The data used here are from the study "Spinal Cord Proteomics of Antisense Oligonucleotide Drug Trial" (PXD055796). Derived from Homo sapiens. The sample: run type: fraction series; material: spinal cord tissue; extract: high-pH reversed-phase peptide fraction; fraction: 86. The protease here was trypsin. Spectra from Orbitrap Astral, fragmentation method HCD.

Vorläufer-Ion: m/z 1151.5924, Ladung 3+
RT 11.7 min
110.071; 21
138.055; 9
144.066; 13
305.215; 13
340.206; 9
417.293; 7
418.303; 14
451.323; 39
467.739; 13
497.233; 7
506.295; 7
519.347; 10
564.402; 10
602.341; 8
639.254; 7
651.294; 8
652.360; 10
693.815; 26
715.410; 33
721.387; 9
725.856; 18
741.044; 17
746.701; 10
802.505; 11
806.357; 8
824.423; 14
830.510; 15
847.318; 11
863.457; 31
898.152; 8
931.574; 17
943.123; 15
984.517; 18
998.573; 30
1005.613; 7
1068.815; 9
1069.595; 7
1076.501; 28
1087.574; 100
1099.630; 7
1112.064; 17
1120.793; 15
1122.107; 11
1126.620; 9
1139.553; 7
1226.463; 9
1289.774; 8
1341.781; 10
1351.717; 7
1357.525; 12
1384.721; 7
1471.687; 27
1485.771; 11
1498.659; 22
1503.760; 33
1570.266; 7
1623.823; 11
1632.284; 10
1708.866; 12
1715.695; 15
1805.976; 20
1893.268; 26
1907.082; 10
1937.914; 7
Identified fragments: y(1) (451.323), b(13) 2+ (863.457), immonium H (110.071), b(15) 2+ (984.517), b(18)-H2O 2+ (1112.064), b(5) (830.510), b(1) (418.303), whole tag (305.215), b(13)-NH3 (1708.866), b(10)-H2O (1341.781), y(2) (564.402)
Best candidate: (tmtpro)-LGNLQTLDLSHNDIEASDC(cam)C(cam)SLQLK(tmtpro)
Est. probability: 90%
Lower-ranked matches: none close
Modifications: a TMTpro tag on the N-terminus, carbamidomethylation on C19, carbamidomethylation on C20 and a TMTpro tag on K25
Formula: C133[13C]14H244N36[15N]4O50S2
Calculated mass: 3451.7573 Da
Mass error: -0.5 ppm
Share of listed intensity explained: 20%
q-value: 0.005
Organism: Homo sapiens